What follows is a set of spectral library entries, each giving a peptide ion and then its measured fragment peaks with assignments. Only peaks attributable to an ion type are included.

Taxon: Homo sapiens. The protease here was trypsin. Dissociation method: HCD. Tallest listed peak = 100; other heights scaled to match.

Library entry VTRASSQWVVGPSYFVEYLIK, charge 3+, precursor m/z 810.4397
120.08	34 imm F
130.09	22 y1-17
136.07	27 imm Y
147.11	27 y1
159.09	88 imm W
260.20	27 y2
458.73	42 b8^2
572.31	21 y9-18^2
629.83	56 y10^2
730.38	100 b7
764.45	23 y6
911.52	39 y7
916.47	76 b8
1015.53	62 b9
1074.58	30 y8
1086.61	27 a10
1114.61	54 b10
1161.62	28 y9
1171.62	33 b11
1258.68	53 y10
1315.69	80 y11
1414.76	54 y12
Chance of being right: 90%

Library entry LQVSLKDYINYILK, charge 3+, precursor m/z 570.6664
101.07	14 imm Q
129.10	100 y1-18
130.09	27 y1-17
136.08	69 imm Y
147.11	51 y1
187.14	5 y3^2
225.12	23 b2-17
242.15	51 b2
242.19	6 y2-18
260.20	30 y2
341.22	6 b3
373.28	6 y3
391.20	8 int(YIN)
585.33	18 y9^2
650.39	14 y5
685.38	7 y11^2
734.92	24 y12^2
790.44	6 y13-17^2
926.52	6 y7
1169.65	13 y9
Chance of being right: 99%

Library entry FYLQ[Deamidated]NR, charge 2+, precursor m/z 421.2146
112.09	1 imm R-17
120.08	75 imm F
136.08	55 imm Y
158.09	2 y1-17
175.12	7 y1
215.14	2 int(LQ[Deamidated]-28)
243.13	3 int(LQ[Deamidated])
249.16	5 int(YL-28)
272.14	8 y2-17
277.15	2 int(YL)
283.14	55 a2
289.16	26 y2
311.14	11 b2
347.68	1 y5^2
400.19	2 y3-18
401.18	3 y3-17
418.20	20 y3
513.28	1 y4-18
514.26	6 y4-17
531.29	100 y4
677.33	2 y5-17
694.35	37 y5
Chance of being right: 98%

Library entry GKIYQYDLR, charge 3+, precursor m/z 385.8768
136.08	100 imm Y
141.10	2 b3-18^2
158.09	8 y1-17
169.10	4 b2-17
175.12	31 y1
186.12	23 b2
249.16	8 int(IY-28)
271.18	7 y2-17
277.15	3 int(IY)
281.20	16 b3-18
282.18	3 b3-17
288.20	96 y2
292.13	3 int(YQ)
299.21	14 b3
403.23	28 y3
434.28	5 a4
462.27	9 b4
566.29	15 y4
677.33	12 y5-17
Chance of being right: 99%